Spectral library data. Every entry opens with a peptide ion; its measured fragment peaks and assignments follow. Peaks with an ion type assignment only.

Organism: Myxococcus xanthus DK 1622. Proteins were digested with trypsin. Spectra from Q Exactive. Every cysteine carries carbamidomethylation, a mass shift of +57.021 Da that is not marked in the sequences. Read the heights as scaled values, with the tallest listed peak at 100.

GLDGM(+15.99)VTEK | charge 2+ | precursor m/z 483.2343
[
[72.082,7.32] = imm. V
[74.061,3.09] = imm. T
[84.045,4.49] = imm. E-18
[84.082,7.35] = imm. K-17
[86.097,56.01] = imm. L/I
[88.040,3.35] = imm. D
[102.056,1.96] = imm. E
[104.053,3.19] = imm. M
[129.102,11.21] = y1-18
[130.087,3.06] = y1-17
[143.118,100.00] = a2
[147.113,9.03] = y1
[171.113,22.94] = b2
[201.124,1.76] = int(VT)
[229.119,1.85] = int(LD)
[258.145,2.28] = a3
[276.156,3.25] = y2
[286.140,2.47] = b3
[320.091,4.03] = int(DGM(+15.99))
[377.203,7.31] = y3
[476.269,3.36] = y4
[616.334,4.90] = y6-64
[680.330,6.62] = y6
[731.360,15.31] = y7-64
[777.348,1.74] = y7-18
[795.356,17.59] = y7
]
Confidence: 0.99

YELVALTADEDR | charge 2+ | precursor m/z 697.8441
[
[136.076,66.11] = imm. Y
[175.119,49.15] = y1
[265.118,43.95] = a2
[286.176,7.82] = int(ALT)
[293.113,100.00] = b2
[316.113,10.27] = int(ADE)
[406.197,39.77] = b3
[419.187,15.12] = y3
[605.250,12.89] = y5
[706.303,31.96] = y6
[819.385,38.57] = y7
[890.421,63.23] = y8
[989.490,36.16] = y9
[1102.573,24.88] = y10
]
Confidence: 0.99

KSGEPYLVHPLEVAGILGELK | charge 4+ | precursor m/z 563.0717
[
[171.113,11.76] = int(VA)
[183.149,44.21] = int(PL-28)
[211.145,41.48] = int(PL)
[242.186,6.30] = y2-18
[243.132,6.99] = int(LE)
[260.196,47.36] = y2
[300.155,30.62] = int(EVA)
[340.187,13.18] = int(PLE)
[446.262,97.46] = y4
[506.269,13.98] = b9(2+)
[559.344,100.00] = y5
[662.317,8.34] = b6
[672.427,9.09] = y6
[675.855,38.60] = b12(2+)
[676.359,53.71] = b12(2+) 13C
[725.389,31.05] = b13(2+)
[729.446,38.75] = y7
[789.421,30.93] = b15(2+)
[800.489,21.19] = y8
[874.466,7.91] = b8
[1011.527,43.75] = b9
]
Confidence: 0.99

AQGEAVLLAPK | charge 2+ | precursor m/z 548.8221
[
[84.045,15.17] = imm. E-18
[84.081,14.48] = imm. K-17
[86.097,100.00] = imm. L/I
[101.071,8.46] = imm. Q
[102.055,8.18] = imm. E
[129.102,22.08] = y1-18
[130.086,7.52] = y1-17
[143.118,9.48] = int(AV-28)
[147.113,20.79] = y1
[159.077,8.29] = int(GE-28)
[171.113,7.32] = int(AV)
[172.107,12.27] = a2
[183.076,89.91] = b2-17
[185.164,11.22] = int(VL-28)
[187.071,10.51] = int(GE)
[200.103,99.41] = b2
[213.160,6.74] = int(VL)
[226.155,13.97] = y2-18
[240.098,6.97] = b3-17
[244.165,96.34] = y2
[257.125,19.04] = b3
[258.109,11.32] = int(GEA)
[284.197,8.74] = int(AVL)
[315.203,47.37] = y3
[357.177,6.50] = int(GEAV)
[369.140,14.06] = b4-17
[397.282,9.99] = int(AVLL)
[428.287,20.44] = y4
[504.296,10.50] = y10-18(2+)
[541.371,21.31] = y5
[640.437,10.16] = y6
[711.476,21.99] = y7
[897.540,70.90] = y9
[1008.569,9.81] = y10-17
]
Confidence: 0.99

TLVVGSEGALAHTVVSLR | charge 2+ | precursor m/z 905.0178
[
[175.119,26.76] = y1
[185.165,9.80] = int(LV-28)
[187.144,38.65] = a2
[213.160,9.65] = int(LV)
[215.139,100.00] = b2
[314.208,58.15] = b3
[375.235,15.04] = y3
[474.305,8.98] = y4
[674.421,17.36] = y6
[748.416,24.56] = y15(2+)
[811.484,20.51] = y7
[882.525,22.91] = y8
[995.597,19.36] = y9
[1123.663,26.68] = y11
[1252.703,13.94] = y12
[1339.731,14.33] = y13
[1396.759,58.11] = y14
[1495.820,28.93] = y15
]
Confidence: 0.99